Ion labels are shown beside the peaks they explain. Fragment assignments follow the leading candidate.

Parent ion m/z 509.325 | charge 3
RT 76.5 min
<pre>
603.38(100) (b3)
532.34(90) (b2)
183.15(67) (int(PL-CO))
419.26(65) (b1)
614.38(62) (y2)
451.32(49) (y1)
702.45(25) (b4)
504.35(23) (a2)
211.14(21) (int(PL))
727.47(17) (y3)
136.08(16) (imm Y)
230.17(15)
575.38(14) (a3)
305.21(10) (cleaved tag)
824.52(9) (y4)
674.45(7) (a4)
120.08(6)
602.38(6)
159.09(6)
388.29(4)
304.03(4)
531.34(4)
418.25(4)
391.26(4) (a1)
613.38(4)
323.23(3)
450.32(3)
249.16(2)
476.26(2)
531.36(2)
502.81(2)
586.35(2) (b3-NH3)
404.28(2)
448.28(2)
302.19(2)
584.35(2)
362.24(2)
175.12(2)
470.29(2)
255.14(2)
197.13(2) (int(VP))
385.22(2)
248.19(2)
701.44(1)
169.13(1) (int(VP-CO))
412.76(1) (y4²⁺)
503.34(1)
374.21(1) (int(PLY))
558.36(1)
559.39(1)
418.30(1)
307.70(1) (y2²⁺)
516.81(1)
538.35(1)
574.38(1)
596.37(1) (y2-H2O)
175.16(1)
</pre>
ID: (+304.21)-NLAVPLYK(+304.21)
Probability correct: 99%
Mods: a TMTpro tag on the N-terminus and a TMTpro tag on K8
Calculated mass: 1524.9525 Da
Intensity explained: 86%
Backbone bonds with an ion: 7 of 7
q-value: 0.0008
Taxon: Rattus norvegicus
Observed mass: 1524.953 Da
Termini: one end was not made by the enzyme

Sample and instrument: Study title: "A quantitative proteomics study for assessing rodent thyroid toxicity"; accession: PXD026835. The analysed material came from Rattus norvegicus. Sample details: strain: Wistar (RjHan:WI), male; material: liver; fraction: 1. Digestion of the proteins employed trypsin. Fragmentation: HCD; instrument: Q Exactive HF.